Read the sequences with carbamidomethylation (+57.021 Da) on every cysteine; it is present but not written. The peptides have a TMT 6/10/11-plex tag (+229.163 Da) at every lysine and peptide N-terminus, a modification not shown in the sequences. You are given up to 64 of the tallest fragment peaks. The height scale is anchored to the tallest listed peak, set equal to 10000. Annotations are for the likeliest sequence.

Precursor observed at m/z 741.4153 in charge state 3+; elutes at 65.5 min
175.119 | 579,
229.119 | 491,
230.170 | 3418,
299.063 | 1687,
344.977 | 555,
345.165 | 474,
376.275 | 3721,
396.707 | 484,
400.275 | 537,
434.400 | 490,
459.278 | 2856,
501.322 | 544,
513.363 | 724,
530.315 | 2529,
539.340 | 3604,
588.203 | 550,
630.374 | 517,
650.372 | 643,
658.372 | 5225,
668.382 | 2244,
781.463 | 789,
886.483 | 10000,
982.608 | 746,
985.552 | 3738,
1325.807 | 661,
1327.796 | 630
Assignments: 376.275 [y1 +K]; 539.340 [y2 +Y]; 668.382 [y3 +E]; 781.463 [y4 +L]; 459.278 [b2 +TQ]; 530.315 [b3 +A]; 658.372 [b4 +Q]; 886.483 [b6 +ID]; 985.552 [b7 +V]; 650.372 [y3-H2O]; 630.374 [a4]; 229.119 [int ID]; 230.170 [whole tag]
Putative peptide: TQAQIDVITNQLEYK
Assignment confidence: very strong, 99%
Mods: only the fixed ones
Formula: C93[13C]8H166N22[15N]2O31
Monoisotopic mass: 2221.2360 Da
Precursor mass error: -5.4 ppm
Matched intensity: 82%
Cleavages seen: 9 of 14
Protein: Uncharacterized protein si:ch211-14a17.10 isoform X1 (si:ch211-14a17.10, A0AC58HQF3)
Location: 228-242
Protein's organism: Danio rerio
Observed mass: 2221.224 Da

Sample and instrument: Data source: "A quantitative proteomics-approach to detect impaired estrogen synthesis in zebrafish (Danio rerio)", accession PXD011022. Sample species: Danio rerio. Recorded for this sample: material: testis; time: 21 days exposure. The enzyme used for digestion was trypsin. Which instrument? Q Exactive.